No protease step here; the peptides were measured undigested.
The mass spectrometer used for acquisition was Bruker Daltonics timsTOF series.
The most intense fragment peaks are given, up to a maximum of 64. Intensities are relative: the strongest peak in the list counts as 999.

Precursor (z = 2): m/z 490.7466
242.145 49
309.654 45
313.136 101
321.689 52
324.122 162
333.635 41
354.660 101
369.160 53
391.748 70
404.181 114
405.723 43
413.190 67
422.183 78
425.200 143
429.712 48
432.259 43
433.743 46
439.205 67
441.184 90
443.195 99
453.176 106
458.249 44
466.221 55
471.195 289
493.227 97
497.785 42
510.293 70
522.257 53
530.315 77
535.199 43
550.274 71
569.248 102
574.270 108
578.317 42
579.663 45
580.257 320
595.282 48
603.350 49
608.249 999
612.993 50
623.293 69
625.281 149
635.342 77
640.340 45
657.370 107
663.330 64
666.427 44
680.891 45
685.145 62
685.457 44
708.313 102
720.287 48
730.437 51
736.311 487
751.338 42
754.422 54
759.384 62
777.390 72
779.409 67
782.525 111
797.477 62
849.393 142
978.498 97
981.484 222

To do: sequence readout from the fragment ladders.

At charge 2+, a precursor m/z of 490.7466 gives a neutral mass of 979.479 Da.

From a start of one proton (1.007), the b ions read from the N-terminal end:
b? 324.122: +323.115 = a gap of unknown composition
b? 471.195: +147.073 = F
b? 608.249: +137.054 = H
b? 736.311: +128.062 = Q
b? 849.393: +113.082 = L/I
The whole peptide (MH+ - H2O) lies 113.08 above the last b ion, matching L/I

These steps get as far as (323.115 Da)FHQLL, leaving the gaps open. L stands for leucine or isoleucine, which have the same mass.

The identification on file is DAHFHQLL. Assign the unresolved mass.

DAH weighs 323.123, for the gap of 323.115.
Its calculated mass is 979.488 Da, and the precursor gives 979.479.

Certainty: 99%
Ions assigned: 242.15 internal-QL, 324.12 b3, 413.19 internal-FHQ, 422.18 internal-HFH, 425.20 b7++, 443.20 a4, 453.18 b4-H2O, 471.20 b4, 493.23 internal-AHFH, 510.29 y4, 580.26 a5, 608.25 b5, 640.34 y5-NH3, 657.37 y5, 708.31 a6, 736.31 b6, 777.39 y6-NH3, 849.39 b7